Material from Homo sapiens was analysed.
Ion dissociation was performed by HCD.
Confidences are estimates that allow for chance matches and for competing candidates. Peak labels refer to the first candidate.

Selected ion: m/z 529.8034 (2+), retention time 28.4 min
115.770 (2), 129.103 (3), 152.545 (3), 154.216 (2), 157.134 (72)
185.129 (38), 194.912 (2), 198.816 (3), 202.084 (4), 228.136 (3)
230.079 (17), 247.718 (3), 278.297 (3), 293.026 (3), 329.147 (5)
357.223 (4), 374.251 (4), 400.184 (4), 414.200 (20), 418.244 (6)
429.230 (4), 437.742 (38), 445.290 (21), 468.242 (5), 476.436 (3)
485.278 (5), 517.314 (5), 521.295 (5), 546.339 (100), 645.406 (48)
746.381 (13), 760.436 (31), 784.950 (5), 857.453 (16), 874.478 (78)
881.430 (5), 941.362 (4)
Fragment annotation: {"y3": 374.251, "y4": 445.290, "y5": 546.339, "y6": 645.406, "y7": 760.436, "y8": 874.478, "y8^2": 437.742, "b2": 185.129, "b4": 414.200, "y1-H2O": 129.103, "y3-NH3": 357.223, "y8-NH3": 857.453, "y8-NH3^2": 429.230, "y9-H2O^2": 485.278, "a2": 157.134, "precursor-NH3^2": 521.295, "internal ND-CO": 202.084, "internal LN": 228.136, "internal ND": 230.079, "internal NDV": 329.147}
Proposed peptides:
1. ALNDVTAARK (confidence 99%)
Molecular formula: C44H79N15O15 | Theoretical neutral mass: 1057.5880 Da | Mass error: +4.0 ppm | Explained intensity: 88% | Cleavages seen: 6 of 9 | From protein: Tetratricopeptide repeat protein 4 (TTC4, O95801) | Protein positions: 136-145 | Species: Homo sapiens